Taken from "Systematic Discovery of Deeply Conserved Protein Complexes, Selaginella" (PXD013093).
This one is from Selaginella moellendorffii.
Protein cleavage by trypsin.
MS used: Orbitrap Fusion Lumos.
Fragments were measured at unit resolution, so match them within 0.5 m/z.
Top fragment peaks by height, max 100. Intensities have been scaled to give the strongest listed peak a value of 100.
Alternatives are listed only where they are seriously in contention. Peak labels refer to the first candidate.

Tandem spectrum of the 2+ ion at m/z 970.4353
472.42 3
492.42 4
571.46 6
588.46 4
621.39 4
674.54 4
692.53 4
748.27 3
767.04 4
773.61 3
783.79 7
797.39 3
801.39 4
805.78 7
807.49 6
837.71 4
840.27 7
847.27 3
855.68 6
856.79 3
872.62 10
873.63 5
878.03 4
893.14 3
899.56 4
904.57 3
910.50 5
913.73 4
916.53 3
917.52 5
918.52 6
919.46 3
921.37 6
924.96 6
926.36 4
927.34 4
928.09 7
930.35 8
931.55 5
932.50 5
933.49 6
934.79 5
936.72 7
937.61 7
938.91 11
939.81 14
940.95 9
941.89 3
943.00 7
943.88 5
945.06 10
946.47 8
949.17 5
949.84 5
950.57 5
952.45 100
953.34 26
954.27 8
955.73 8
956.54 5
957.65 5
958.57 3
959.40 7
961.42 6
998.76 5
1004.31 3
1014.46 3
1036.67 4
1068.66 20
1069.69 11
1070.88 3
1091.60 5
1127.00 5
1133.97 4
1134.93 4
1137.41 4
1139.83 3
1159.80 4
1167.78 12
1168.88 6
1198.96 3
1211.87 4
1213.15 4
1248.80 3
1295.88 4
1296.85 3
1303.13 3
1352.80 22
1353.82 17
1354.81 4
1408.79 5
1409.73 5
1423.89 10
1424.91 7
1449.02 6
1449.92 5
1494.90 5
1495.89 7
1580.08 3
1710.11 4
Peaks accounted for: y4 (492.42) | y5 (621.39) | y6 (692.53) | y7 (807.49) | y9 (1068.66) | y10 (1167.78) | y11 (1295.88) | y12 (1352.80) | y13 (1423.89) | y14 (1494.90) | b6 (588.46) | b8 (773.61) | b9 (872.62) | b12 (1248.80) | y6-H2O (674.54) | b6-NH3 (571.46) | b9-NH3 (855.68) | b9-NH3 isotope (856.79) | b9 isotope (873.63) | y9 isotope (1069.69) | y10 isotope (1168.88) | y11 isotope (1296.85) | y12 isotope (1353.82) | y13 isotope (1424.91)
Top candidate: NFLAAAGQVNM(ox)DAEMEGR [confident, 99%]
Mods: oxidation on M11
Formula: C79H126N24O29S2
Calculated mass: 1938.8564 Da
Error: -0.2 ppm
Matched intensity: 26%
Cleavages seen: 10 of 17
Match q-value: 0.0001
Precursor neutral mass: 1938.856 Da